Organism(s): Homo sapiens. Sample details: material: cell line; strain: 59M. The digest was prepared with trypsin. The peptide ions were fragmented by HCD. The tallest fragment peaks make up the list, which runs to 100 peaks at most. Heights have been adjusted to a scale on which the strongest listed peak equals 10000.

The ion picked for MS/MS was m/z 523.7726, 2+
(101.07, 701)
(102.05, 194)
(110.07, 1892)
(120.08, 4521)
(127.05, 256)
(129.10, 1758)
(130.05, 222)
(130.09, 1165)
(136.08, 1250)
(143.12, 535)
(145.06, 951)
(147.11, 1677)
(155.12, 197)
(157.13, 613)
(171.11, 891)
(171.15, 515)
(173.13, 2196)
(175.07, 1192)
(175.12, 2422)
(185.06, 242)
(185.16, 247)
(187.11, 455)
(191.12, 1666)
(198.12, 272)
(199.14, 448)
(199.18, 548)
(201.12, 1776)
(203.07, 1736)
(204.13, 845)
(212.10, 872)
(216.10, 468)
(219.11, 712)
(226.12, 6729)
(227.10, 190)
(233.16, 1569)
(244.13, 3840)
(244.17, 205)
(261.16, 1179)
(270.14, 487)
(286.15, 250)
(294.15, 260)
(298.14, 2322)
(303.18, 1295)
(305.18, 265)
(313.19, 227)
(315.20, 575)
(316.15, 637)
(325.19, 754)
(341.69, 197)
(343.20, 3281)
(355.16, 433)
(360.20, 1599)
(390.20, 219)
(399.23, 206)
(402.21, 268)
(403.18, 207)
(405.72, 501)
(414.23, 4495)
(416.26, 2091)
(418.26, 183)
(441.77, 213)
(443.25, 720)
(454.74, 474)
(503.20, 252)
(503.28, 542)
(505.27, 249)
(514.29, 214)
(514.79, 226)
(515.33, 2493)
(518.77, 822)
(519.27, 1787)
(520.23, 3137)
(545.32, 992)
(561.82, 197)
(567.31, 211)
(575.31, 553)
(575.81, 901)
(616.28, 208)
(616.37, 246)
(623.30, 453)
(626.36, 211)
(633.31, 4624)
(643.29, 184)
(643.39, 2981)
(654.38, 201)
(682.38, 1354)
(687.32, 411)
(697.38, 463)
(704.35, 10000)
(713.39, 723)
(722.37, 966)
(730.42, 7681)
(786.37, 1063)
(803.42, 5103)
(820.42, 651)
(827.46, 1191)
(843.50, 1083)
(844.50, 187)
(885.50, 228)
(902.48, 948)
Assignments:
101.07 → imm. Q
143.12 → VA-CO internal
145.06 → b1
171.11 → VA internal
171.15 → VV-CO internal
175.12 → y1
199.14 → VV internal
226.12 → b2-H2O
244.13 → b2
286.15 → y2-NH3
303.18 → y2
315.20 → a3
325.19 → b3-H2O
343.20 → b3
360.20 → y3
402.21 → y7++
414.23 → b4
503.20 → y4-NH3
520.23 → y4
616.28 → y5-NH3
633.31 → y5
687.32 → y6-NH3
704.35 → y6
803.42 → y7
902.48 → y8
Match: (+43.01)-TVVALC(+57.02)GQR, 0.99
Modified residues: carbamylation on the N-terminus and carbamidomethylation on C6 | Mass error: -3.1 ppm | Explained intensity: 44% | Backbone bonds with an ion: 8 of 8 | From protein: CD151 antigen (CD151, P48509) | Species: Homo sapiens | Order not fixed by the main ion series: none